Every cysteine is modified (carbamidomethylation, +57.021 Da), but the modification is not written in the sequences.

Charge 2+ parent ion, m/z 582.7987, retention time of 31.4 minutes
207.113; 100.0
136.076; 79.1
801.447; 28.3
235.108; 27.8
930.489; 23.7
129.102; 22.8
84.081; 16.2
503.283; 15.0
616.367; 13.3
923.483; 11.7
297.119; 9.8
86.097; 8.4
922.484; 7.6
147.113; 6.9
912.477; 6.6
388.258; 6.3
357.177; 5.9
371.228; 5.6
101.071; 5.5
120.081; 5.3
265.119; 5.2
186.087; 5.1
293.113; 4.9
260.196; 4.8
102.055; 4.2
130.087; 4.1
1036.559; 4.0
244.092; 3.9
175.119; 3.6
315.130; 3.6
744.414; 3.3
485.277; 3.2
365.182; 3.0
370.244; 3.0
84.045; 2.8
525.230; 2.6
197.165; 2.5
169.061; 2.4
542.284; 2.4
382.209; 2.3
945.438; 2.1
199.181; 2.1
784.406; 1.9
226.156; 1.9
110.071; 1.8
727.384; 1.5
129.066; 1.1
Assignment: AYEGQIDQLK, almost certain, 99%
Mods: none | Precursor error: +0.5 ppm | Bonds covered: 7 of 9 | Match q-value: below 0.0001 | Observed mass: 1163.583 Da | Order not fixed by the main ion series: A1-Y2, G4-Q5
Peaks accounted for: 207.113 [a2]; 136.076 [Y immonium]; 801.447 [y7]; 235.108 [b2]; 930.489 [y8]; 129.102 [y1-H2O]; 84.081 [K-NH3 immonium]; 503.283 [y4]; 616.367 [y5]; 297.119 [EGQ-H2O internal]; 86.097 [L/I immonium]; 147.113 [y1]; 912.477 [y8-H2O]; 388.258 [y3]; 357.177 [QID internal]; 371.228 [y3-NH3]; 101.071 [Q immonium]; 265.119 [YE-CO internal]; 186.087 [GQ internal]; 293.113 [YE internal]; 260.196 [y2]; 102.055 [E immonium]; 130.087 [y1-NH3]; 244.092 [DQ internal]; 315.130 [EGQ internal]; 485.277 [y4-H2O]; 370.244 [y3-H2O]; 84.045 [E-H2O immonium]

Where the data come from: The sample is from Microbacterium sp. Enzyme: trypsin. The mass spectrometer used for acquisition was Q Exactive HF.